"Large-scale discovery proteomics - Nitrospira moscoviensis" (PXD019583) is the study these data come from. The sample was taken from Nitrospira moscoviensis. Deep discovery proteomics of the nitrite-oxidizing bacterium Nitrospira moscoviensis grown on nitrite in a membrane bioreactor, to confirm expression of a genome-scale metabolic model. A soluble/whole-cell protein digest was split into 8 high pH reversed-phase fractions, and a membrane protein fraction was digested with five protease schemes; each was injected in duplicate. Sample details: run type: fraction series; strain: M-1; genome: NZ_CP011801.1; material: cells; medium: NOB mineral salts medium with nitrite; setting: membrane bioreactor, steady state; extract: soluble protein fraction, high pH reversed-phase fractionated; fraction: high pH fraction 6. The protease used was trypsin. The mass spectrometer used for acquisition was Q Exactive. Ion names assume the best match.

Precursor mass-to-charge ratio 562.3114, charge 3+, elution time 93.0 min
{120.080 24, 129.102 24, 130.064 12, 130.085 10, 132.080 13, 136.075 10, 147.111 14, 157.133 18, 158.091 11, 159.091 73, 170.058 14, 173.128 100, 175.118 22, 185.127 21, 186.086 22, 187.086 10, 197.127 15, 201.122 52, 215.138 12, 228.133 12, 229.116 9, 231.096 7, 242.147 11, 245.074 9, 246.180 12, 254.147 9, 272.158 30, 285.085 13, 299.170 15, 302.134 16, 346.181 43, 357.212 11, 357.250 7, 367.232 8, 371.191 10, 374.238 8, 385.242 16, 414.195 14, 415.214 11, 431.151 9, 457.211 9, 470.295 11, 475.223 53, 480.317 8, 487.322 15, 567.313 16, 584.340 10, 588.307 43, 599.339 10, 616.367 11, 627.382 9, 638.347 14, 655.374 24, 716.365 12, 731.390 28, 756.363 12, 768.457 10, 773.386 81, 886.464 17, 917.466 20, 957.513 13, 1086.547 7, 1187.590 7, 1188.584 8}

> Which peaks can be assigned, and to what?
y1 +R (175.118), y3 +GN (346.181), y4 +E (475.223), y5 +I (588.307), y6 +Q (716.365), y7 +G (773.386), y8 +I (886.464), y9 +A (957.513), y10 +E (1086.547), y11 +T (1187.590), b2 +TV (201.122), b3 +A (272.158), b4 +L (385.242), y1-NH3 (158.091), y4-H2O (457.211), y7-NH3 (756.363), b3-H2O (254.147), b4-H2O (367.232), b5-H2O (480.317), a2 (173.128), a4 (357.250), int AL-CO (157.133), int AL (185.127), int GQ (186.086), int IT-H2O (197.127), int IT (215.138), int TE (231.096), int QI (242.147), int IGQ (299.170), int TEA (302.134), int QIE (371.191), int IEGN (414.195), int ITEA (415.214), y11 isotope (1188.584)

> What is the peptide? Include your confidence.
TVALITEAIGQIEGNR
Est. probability: 0.99
Probably co-isolated: KIDINALWDELQVK (3+, m/z 562.31): y1 (147.111), y2 (246.180), b3 (357.212), y3 (374.238), b4 (470.295), y4 (487.322), b5 (584.340), y5 (616.367), b6 (655.374), y6 (731.390), b7 (768.457), y7 (917.466)